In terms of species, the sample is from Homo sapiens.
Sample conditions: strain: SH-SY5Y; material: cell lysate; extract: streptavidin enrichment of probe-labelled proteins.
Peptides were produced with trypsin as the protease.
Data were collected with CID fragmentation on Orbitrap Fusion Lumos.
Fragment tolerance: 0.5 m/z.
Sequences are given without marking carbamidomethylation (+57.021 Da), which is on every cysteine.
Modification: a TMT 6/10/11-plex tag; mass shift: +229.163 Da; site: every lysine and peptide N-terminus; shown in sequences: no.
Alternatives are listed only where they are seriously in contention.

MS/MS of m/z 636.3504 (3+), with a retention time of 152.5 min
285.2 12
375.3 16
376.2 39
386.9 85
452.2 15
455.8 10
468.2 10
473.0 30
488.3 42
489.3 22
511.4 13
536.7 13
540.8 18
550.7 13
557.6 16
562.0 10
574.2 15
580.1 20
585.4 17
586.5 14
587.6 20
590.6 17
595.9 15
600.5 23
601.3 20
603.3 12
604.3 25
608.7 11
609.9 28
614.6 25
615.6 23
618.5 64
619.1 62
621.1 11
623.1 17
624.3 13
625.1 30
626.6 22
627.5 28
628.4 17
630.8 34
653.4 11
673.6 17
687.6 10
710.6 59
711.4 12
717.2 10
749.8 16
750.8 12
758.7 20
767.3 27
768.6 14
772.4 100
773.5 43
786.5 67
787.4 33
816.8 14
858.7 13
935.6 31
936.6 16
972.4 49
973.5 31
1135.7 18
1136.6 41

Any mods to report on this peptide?
None to report.

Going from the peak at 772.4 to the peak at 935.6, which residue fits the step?
Measured gap 163.2 versus residue mass 163.1: a match to tyrosine (Y).

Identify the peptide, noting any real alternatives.
ELLSNWYHFLVTR
ID confidence: 99%

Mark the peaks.
772.4,y6
386.9,y6²⁺
786.5,b5
618.5,y9²⁺
710.6,b9²⁺
972.4,b6
773.5,y6 M+1
488.3,y4
787.4,b5 M+1
973.5,b6 M+1
935.6,y7
1135.7,b7
585.4,b3
936.6,y7 M+1
375.3,y3
468.2,y7²⁺

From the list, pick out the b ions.
b3, b5, b6, b7 and b9.

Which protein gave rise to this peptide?
Nuclear pore complex protein Nup85 (NUP85, Q9BW27), residues 299 to 311.

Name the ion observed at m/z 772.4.
Identity of m/z 772.4: y6 - the last 6 residues (HFLVTR), charge 1+.

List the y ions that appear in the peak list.
y3, y4, y6, y7 and y9.